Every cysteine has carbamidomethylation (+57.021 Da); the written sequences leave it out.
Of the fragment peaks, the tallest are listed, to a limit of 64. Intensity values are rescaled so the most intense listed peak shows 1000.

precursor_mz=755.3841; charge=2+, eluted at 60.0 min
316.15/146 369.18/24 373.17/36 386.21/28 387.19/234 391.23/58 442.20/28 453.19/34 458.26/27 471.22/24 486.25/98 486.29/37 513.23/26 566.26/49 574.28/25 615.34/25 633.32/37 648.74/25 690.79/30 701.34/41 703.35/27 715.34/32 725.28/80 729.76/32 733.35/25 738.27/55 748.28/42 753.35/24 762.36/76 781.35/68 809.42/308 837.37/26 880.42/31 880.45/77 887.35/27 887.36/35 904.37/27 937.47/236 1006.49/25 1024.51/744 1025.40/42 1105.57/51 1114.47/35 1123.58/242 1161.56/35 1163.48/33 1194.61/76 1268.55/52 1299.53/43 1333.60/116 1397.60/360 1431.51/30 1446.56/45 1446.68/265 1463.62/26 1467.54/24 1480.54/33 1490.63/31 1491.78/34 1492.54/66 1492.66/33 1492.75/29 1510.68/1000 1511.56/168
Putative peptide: SDIAVSGAPSAYFPK
Posterior probability: 99%
Modified residues: none; Formula: C69H104N16O22; Calculated monoisotopic mass: 1508.7511 Da; Error: +1.7 ppm; Intensity explained: 42%; Order taken from the database: S1-I3, P9-Y12, F13-K15
Peak assignments:
316.15: b3
369.18: b4-H2O
387.19: b4
391.23: y3
458.26: a5
486.25: b5
566.26: int PSAYF
701.34: b8
703.35: y14-NH3^2
809.42: y7
880.45: y8
937.47: y9
1006.49: y10-H2O
1024.51: y10
1105.57: y11-H2O
1123.58: y11
1194.61: y12

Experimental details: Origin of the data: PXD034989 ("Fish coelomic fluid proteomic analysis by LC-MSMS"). Digest: trypsin. Instrument | timsTOF Pro.